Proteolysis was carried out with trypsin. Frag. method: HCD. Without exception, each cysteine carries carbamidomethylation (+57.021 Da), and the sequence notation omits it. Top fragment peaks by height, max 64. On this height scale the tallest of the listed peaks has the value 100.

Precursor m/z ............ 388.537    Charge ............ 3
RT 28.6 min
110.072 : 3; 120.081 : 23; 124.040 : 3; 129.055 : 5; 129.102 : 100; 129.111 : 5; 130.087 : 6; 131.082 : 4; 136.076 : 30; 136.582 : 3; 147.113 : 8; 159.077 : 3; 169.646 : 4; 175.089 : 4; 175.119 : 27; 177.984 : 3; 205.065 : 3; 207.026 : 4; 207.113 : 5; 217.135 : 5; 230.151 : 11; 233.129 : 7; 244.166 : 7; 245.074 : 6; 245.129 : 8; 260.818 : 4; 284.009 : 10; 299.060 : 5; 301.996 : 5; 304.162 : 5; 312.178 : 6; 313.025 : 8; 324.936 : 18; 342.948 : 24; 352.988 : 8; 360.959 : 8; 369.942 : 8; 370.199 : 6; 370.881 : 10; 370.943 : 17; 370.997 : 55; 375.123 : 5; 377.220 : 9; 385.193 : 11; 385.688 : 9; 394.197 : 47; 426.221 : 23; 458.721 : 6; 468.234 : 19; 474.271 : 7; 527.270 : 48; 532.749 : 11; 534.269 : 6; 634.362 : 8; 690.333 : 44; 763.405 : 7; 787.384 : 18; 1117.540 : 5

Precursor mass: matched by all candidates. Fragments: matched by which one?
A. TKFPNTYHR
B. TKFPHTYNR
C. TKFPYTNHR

The answer is TKFPYTNHR, option C. b and y ions with a match: 8 for A, 7 for B and 10 for C.

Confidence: near certain, 99%
Fragment matches: y1 +R (175.119), y2 +H (312.178), y3 +N (426.221), y4 +T (527.270), y5 +Y (690.333), y6 +P (787.384), y6^2+ (394.197), b2 +TK (230.151), b3 +F (377.220), b4 +P (474.271), y6-H2O^2+ (385.193), y7-H2O^2+ (458.721), internal FP-CO (217.135), internal FP (245.129), immonium H (110.072), immonium F (120.081), immonium Y (136.076)